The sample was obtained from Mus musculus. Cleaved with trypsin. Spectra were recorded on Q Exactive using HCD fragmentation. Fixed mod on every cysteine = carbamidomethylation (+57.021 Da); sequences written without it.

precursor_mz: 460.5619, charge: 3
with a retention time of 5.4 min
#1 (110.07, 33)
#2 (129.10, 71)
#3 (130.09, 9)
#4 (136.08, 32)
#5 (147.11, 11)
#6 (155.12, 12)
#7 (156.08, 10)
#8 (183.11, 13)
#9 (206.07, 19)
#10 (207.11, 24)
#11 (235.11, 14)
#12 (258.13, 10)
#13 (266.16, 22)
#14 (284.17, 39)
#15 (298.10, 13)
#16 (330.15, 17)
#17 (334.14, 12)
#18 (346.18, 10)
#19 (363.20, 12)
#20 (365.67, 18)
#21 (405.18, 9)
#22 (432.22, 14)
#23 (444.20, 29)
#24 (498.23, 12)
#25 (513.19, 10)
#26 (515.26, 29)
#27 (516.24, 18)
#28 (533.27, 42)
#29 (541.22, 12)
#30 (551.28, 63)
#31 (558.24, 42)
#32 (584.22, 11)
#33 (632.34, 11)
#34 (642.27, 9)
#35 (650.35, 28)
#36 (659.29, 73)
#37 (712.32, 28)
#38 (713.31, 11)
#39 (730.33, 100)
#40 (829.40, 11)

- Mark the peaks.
  110.07: imm H; 129.10: y(1)-H2O+; 130.09: y(1)-NH3+; 136.08: imm Y; 147.11: y(1)+; 183.11: b(2)-NH3+; 207.11: int. AY-CO; 235.11: int. AY; 266.16: y(2)-H2O+; 284.17: y(2)+; 298.10: int. CH; 330.15: y(5)++; 346.18: b(3)-NH3+; 363.20: b(3)+; 365.67: y(6)++; 432.22: b(4)-H2O+; 444.20: y(3)+; 513.19: int. TNCH; 533.27: b(5)-H2O+; 541.22: y(4)-NH3+; 551.28: b(5)+; 558.24: y(4)+; 632.34: b(6)-H2O+; 642.27: y(5)-NH3+; 650.35: b(6)+; 659.29: y(5)+; 712.32: y(6)-H2O+; 730.33: y(6)+; 829.40: y(7)+

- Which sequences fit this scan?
  KAYSTVATNCHK [0.99]

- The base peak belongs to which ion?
  Peak m/z 730.33 -> y(6)+: the last 6 residues (ATNCHK), charge 1+.

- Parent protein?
  Titin (Ttn, A2ASS6), residues 23785 to 23796.

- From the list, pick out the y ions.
  y1, y2, y3, y4, y5, y6 and y7.